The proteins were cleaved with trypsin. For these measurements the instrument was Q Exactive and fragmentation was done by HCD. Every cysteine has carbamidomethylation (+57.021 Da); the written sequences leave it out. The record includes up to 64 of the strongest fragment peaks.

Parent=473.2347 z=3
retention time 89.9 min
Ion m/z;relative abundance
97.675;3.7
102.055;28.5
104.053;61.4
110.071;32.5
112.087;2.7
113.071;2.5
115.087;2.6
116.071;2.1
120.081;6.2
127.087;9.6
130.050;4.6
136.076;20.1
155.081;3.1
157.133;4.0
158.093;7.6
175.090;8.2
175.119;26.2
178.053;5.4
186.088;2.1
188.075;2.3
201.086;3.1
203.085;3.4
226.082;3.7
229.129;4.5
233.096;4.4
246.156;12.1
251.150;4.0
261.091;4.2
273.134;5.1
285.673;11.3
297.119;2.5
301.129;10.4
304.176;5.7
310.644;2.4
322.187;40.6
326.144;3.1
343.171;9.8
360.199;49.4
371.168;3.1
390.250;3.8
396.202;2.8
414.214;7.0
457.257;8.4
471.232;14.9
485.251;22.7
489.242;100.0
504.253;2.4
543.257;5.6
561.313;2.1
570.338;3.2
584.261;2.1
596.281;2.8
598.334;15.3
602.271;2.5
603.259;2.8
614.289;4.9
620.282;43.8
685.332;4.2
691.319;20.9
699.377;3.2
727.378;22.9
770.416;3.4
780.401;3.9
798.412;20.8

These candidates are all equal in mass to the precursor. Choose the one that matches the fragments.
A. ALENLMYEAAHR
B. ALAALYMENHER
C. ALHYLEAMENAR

C
Matches among the b and y ions: 1 for A, 1 for B and 12 for C.

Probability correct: 0.99
Ion assignments: 489.242 y4; 104.053 immonium M; 360.199 y3; 620.282 y5; 322.187 b3; 110.071 immonium H; 102.055 immonium E; 175.119 y1; 727.378 b6; 485.251 b4; 691.319 y6; 798.412 b7; 136.076 immonium Y; 598.334 b5; 471.232 y4-H2O; 246.156 y2; 301.129 int HY; 343.171 y3-NH3; 457.257 a4; 175.090 int AM-CO; 158.093 y1-NH3; 414.214 int LHY; 304.176 b3-H2O; 543.257 int HYLE; 273.134 int HY-CO; 229.129 y2-NH3; 233.096 int ME-CO; 261.091 int ME; 251.150 int LH; 157.133 a2; 780.401 b7-H2O; 770.416 a7; 203.085 int AM; 570.338 a5; 699.377 a6; 201.086 int EA; 603.259 y5-NH3; 112.087 immonium R-NH3; 602.271 y5-H2O; 310.644 y5²⁺; 186.088 int NA